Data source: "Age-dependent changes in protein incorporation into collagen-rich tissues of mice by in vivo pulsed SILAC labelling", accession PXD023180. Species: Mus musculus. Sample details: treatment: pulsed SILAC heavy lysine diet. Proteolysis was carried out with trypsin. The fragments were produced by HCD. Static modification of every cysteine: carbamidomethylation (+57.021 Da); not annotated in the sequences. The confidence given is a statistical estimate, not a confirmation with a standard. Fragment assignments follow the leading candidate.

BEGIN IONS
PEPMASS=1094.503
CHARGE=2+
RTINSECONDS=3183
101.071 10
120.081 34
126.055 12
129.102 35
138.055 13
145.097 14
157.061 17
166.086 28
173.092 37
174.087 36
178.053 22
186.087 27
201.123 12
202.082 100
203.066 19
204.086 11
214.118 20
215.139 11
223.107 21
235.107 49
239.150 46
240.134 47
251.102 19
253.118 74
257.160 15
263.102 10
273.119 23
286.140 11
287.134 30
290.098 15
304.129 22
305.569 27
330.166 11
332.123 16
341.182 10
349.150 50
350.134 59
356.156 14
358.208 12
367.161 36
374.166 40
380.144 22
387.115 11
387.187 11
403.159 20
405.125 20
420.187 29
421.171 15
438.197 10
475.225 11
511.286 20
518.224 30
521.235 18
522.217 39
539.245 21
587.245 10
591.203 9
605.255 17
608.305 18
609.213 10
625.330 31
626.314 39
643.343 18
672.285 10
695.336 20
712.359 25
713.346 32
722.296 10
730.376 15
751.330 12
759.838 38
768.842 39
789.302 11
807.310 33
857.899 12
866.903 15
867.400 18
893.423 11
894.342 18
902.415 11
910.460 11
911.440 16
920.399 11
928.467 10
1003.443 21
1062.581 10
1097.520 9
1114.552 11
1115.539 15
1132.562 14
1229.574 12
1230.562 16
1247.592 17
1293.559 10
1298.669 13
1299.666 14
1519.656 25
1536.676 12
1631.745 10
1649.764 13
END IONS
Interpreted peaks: a1 101.071, immonium F 120.081, internal TA-CO 145.097, y1 166.086, internal TA 173.092, internal NS-CO 174.087, internal AN 186.087, internal NS 202.082, internal DS 203.066, internal IT 215.139, y2-H2O 235.107, b2-H2O 239.150, b2-NH3 240.134, y2 253.118, b2 257.160, internal FD 263.102, internal ANS 273.119, internal GLD 286.140, internal TAN 287.134, internal DSS 290.098, internal DIT 330.166, b3-NH3 341.182, y3-H2O 349.150, y3-NH3 350.134, b3 358.208, y3 367.161, internal TANS 374.166, internal TGLD 387.187, internal DSSD 405.125, y4-H2O 420.187, y4-NH3 421.171, y4 438.197, b5-NH3 511.286, internal PTGFD 518.224, y5-H2O 521.235, y5-NH3 522.217, y5 539.245, internal PTGFDS 605.255, b6-H2O 625.330, b6-NH3 626.314, b6 643.343, b7-H2O 712.359, b7-NH3 713.346, b7 730.376, b15-H2O 2+ 759.838, b15 2+ 768.842, b17-H2O 2+ 866.903, b17-NH3 2+ 867.400, b18-H2O 2+ 902.415, b9-H2O 910.460, b9 928.467, b20-NH3 2+ 1003.443, b11-H2O 1114.552, b11-NH3 1115.539, b11 1132.562, b12-H2O 1229.574, b12-NH3 1230.562, b12 1247.592, b15-NH3 1519.656, b15 1536.676, b16-H2O 1631.745, b16 1649.764
Proposed sequence: QKTGLDSPTGFDSSDITANSF (99%)
Elemental formula: C93H142N24O37; Share of listed intensity explained: 72%; Source protein: Fibronectin (Fn1, P11276); Species: Mus musculus; Measured neutral mass: 2186.991 Da; Residues the ladder does not order: Q1-K2, G4-D6, P8-T9, G10-F11, S13-D15